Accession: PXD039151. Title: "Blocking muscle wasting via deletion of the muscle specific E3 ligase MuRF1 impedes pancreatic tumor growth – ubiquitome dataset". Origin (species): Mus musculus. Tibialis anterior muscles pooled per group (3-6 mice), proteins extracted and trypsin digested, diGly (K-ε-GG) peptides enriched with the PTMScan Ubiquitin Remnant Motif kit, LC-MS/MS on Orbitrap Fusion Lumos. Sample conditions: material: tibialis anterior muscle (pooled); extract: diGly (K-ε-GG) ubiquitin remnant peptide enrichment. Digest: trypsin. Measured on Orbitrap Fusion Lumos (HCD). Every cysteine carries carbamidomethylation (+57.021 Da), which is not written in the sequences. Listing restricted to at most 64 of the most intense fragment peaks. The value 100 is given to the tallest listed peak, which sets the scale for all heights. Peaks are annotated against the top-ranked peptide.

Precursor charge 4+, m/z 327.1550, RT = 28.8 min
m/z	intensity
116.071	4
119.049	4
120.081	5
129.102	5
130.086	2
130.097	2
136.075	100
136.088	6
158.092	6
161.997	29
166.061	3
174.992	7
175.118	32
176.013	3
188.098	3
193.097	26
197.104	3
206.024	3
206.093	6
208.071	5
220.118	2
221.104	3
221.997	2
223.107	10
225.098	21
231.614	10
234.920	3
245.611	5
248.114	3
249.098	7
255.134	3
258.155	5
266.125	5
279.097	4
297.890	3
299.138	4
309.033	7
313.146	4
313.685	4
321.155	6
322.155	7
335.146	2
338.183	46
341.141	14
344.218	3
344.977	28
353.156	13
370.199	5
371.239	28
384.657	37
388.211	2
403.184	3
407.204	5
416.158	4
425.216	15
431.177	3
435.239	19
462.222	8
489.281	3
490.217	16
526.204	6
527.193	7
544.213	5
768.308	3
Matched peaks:
136.08 → immonium Y
158.09 → y1-NH3
175.12 → y1
197.10 → a2
225.10 → b2
245.61 → b4(2+)
266.13 → int HQ
279.10 → int YD
321.16 → y2-NH3
335.15 → b3-H2O
338.18 → y2
353.16 → b3
384.66 → b6(2+)
403.18 → int HQH
407.20 → y3-H2O
416.16 → int HYD
425.22 → y3
462.22 → a4
490.22 → b4
544.21 → int QHYD
768.31 → b6
Call: SHQHYDLSYR
Confidence: 0.99
PTMs: none
Calculated monoisotopic mass: 1304.5898 Da
Mass error: +0.8 ppm
Backbone bonds with an ion: 7 of 9
Protein match: Myomesin-1 (Myom1, Q62234)